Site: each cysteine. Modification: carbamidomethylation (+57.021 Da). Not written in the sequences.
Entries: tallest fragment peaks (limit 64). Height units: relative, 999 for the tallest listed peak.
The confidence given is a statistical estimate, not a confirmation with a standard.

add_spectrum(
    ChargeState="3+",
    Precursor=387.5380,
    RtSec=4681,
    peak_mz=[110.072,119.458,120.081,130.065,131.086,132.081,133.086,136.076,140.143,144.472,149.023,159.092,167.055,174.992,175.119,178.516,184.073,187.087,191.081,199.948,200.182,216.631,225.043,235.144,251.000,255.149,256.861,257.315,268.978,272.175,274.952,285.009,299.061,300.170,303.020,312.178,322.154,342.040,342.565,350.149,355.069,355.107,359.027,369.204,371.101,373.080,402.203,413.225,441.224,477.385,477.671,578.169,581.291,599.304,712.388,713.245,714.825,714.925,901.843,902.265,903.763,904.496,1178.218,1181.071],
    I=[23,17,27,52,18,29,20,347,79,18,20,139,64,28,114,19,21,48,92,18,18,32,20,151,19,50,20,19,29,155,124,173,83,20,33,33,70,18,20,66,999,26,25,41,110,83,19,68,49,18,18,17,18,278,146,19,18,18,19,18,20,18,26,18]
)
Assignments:
mz,ion
175.119,y1 +R
312.178,y2 +H
413.225,y3 +T
599.304,y4 +W
712.388,y5 +I
581.291,y4-18
441.224,y6-17^2+
235.144,a2
110.072,immonium H
136.076,immonium Y
159.092,immonium W
Assignment: VYWIWTHR (99%)
Mods: none; Molecular formula: C58H77N15O11; Error: -0.5 ppm; Intensity explained: 31%; Bond coverage: 5 of 7; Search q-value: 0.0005; Protein match: Geranylgeranyl transferase type-2 subunit alpha (A0A0F7SRS4); Position in protein: 107-114; Precursor neutral mass: 1159.592 Da

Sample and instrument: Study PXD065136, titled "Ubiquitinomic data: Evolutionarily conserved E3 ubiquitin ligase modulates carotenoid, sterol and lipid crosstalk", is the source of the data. organism=Phaffia rhodozyma. Conditions of this sample: strain: CBS 6938; material: cells; time: 12 h culture; extract: K-ε-GG ubiquitin remnant peptide enrichment. Enzymatic digestion was performed using trypsin. Mass spectrometer: Q Exactive HF-X. Fragmentation method: HCD.